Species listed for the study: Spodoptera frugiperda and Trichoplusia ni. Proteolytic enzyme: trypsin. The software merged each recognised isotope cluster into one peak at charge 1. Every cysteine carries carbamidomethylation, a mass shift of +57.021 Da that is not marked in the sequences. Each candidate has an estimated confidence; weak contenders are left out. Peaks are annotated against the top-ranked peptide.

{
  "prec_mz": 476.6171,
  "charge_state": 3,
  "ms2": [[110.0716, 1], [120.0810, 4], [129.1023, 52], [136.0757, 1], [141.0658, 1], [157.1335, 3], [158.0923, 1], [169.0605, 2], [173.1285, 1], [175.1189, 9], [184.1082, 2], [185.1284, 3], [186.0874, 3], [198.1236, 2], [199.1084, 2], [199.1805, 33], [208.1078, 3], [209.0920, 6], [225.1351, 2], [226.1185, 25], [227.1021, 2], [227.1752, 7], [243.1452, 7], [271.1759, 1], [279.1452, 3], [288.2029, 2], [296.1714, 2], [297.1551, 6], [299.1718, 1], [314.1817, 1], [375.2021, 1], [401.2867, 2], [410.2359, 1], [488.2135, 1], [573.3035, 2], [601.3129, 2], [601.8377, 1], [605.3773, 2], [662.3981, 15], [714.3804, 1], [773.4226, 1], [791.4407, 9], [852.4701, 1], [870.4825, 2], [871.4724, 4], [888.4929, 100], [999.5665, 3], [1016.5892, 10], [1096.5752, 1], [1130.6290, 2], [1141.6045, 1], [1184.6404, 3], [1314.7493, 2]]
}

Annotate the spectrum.
* 175.1189 = y1+ +R
* 288.2029 = y2+ +I
* 401.2867 = y3+ +L
* 605.3773 = y5+ +GF
* 662.3981 = y6+ +G
* 791.4407 = y7+ +E
* 888.4929 = y8+ +P
* 1016.5892 = y9+ +K
* 1130.6290 = y10+ +N
* 1314.7493 = y12+ +LA
* 227.1752 = b2+ +LL
* 158.0923 = y1-NH3+
* 271.1759 = y2-NH3+
* 773.4226 = y7-H2O+
* 870.4825 = y8-H2O+
* 871.4724 = y8-NH3+
* 999.5665 = y9-NH3+
* 1184.6404 = y11-NH3+
* 199.1805 = a2+
* 157.1335 = int(LA-CO)
* 185.1284 = int(LA)
* 186.0874 = int(AN)
* 199.1084 = int(PE-CO)
* 209.0920 = int(PE-H2O)
* 227.1021 = int(PE)
* 243.1452 = int(NK)
* 299.1718 = int(LAN)
* 314.1817 = int(ANK)
* 375.2021 = int(GGFL)
* 488.2135 = int(PEGGF)
* 120.0810 = F immonium

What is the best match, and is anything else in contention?
1) LLANKPEGGFLIR - high

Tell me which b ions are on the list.
b2.

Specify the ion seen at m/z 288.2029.
The ion y2+ accounts for m/z 288.2029: the last 2 residues (IR), charge 1+.

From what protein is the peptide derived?
Growth factor receptor-bound protein 2 (LOC126912522, A0A2H1WG69, Spodoptera frugiperda), residues 73 to 85; it is shared, with other genes numbering 1.